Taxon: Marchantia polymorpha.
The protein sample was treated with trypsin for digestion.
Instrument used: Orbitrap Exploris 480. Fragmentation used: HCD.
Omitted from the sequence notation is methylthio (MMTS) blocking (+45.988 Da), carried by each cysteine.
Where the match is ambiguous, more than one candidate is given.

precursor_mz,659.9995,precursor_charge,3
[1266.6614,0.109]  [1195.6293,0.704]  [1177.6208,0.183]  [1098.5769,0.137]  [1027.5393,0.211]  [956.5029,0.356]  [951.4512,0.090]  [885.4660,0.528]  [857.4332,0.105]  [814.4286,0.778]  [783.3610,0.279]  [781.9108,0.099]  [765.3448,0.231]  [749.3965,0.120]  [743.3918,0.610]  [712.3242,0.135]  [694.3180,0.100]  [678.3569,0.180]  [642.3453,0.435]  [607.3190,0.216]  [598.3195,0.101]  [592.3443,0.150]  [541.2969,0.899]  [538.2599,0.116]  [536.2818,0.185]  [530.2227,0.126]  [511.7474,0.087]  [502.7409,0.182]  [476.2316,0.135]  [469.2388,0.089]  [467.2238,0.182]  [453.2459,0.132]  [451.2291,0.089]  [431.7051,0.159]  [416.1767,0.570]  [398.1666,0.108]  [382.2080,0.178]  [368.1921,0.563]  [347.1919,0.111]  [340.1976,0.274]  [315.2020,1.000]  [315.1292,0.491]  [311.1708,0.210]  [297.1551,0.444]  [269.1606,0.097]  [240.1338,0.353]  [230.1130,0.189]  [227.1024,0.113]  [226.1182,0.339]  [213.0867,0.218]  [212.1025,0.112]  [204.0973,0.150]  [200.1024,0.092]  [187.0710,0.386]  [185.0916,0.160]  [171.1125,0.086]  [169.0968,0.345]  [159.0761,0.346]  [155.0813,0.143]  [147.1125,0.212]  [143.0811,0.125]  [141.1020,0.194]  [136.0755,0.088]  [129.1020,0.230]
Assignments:
* 147.1125 = y1 +K
* 315.2020 = y3 +PA
* 541.2969 = y5 +PE
* 642.3453 = y6 +T
* 743.3918 = y7 +T
* 814.4286 = y8 +A
* 885.4660 = y9 +A
* 956.5029 = y10 +A
* 1027.5393 = y11 +A
* 1098.5769 = y12 +A
* 1195.6293 = y13 +P
* 598.3195 = y13++
* 1266.6614 = y14 +A
* 781.9108 = y18++
* 187.0710 = b2 +DA
* 315.1292 = b3 +Q
* 416.1767 = b4 +T
* 712.3242 = b8
* 783.3610 = b9 +A
* 951.4512 = b11 +PA
* 129.1020 = y1-H2O
* 1177.6208 = y13-H2O
* 398.1666 = b4-H2O
* 694.3180 = b8-H2O
* 765.3448 = b9-H2O
* 159.0761 = a2
* 141.1020 = int(AP-CO)
* 143.0811 = int(AA)
* 155.0813 = int(PG)
* 169.0968 = int(AP)
* 200.1024 = int(AQ)
* 212.1025 = int(QT-H2O)
* 226.1182 = int(PGA)
* 227.1024 = int(PE)
* 230.1130 = int(QT)
* 240.1338 = int(AAP)
* 297.1551 = int(PGAA)
* 311.1708 = int(AAAP)
* 368.1921 = int(PGAAA)
* 382.2080 = int(PAAAA)
* 453.2459 = int(PAAAAA)
Interpretation: DAQTPGAAAPAAAAATTPEPAK
Match confidence: 99%
Modified residues: none
Chemical formula: C84H136N24O31
Calculated mass: 1976.9803 Da
Error: -1.9 ppm
Explained intensity: 80%
Measured neutral mass: 1976.977 Da
Order not fixed by the main ion series: D1-A2, P5-A8, P18-E19, P20-A21